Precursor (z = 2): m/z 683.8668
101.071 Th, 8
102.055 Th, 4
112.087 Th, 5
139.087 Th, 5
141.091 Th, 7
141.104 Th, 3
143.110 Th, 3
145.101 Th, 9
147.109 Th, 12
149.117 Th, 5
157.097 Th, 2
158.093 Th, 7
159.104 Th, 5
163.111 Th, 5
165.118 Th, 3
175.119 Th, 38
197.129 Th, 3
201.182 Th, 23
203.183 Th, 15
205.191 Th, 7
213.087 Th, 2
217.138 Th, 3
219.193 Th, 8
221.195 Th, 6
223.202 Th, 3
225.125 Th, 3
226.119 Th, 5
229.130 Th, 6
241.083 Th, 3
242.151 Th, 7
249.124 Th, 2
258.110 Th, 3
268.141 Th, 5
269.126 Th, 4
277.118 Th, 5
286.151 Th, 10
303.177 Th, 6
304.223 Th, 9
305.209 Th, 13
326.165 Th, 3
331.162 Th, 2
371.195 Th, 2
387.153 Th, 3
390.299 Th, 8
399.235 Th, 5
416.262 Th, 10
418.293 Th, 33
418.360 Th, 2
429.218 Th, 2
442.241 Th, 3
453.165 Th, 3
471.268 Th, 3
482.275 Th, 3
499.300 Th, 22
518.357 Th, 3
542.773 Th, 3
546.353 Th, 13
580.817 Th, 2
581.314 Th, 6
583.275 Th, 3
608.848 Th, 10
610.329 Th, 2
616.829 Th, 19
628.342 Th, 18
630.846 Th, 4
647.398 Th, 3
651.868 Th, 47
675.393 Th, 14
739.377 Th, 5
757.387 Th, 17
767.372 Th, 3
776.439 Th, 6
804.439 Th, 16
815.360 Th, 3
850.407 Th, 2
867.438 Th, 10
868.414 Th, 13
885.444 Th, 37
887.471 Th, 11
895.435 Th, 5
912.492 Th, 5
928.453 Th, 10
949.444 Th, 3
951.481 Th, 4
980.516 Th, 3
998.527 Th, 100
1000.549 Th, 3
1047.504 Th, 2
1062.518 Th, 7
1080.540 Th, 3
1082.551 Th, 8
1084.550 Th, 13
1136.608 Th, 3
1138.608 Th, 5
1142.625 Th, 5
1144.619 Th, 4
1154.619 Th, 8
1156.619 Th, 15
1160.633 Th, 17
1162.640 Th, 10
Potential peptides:
1. [iTRAQ8plex]-LQEEM[Oxidation]LQR | high
Mods: an iTRAQ 8-plex tag on the N-terminus and oxidation on M5
Elemental formula: C50[13C]7H99N16[15N]O19S
Matched intensity: 39%
Cleavages seen: 7 of 7
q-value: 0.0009
Organism: Capra hircus
Assignments: y1 175.119, y2 303.177, y3 416.262, y7 949.444, b1 418.293, b2 546.353, b3 675.393, b4 804.439, b5 951.481, y1-NH3 158.093, y2-NH3 286.151, y3-NH3 399.235, y4-CH4SO 499.300, y5-CH4SO 628.342, y6-CH4SO 757.387, y7-CH4SO 885.444, b5-CH4SO 887.471, a1 390.299, a2 518.357, a3 647.398, precursor-CH4SO++ 651.868, immonium Q 101.071, immonium E 102.055, immonium R-NH3 112.087

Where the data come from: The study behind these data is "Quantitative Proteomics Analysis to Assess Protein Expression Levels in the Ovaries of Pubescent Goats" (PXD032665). Species: Capra hircus. Recorded for this sample: strain: Anhui white goat; material: ovary; itraq mix: prepubertal and pubertal ovaries. The peptides come from proteins digested with trypsin. Instrument of acquisition: Q Exactive HF.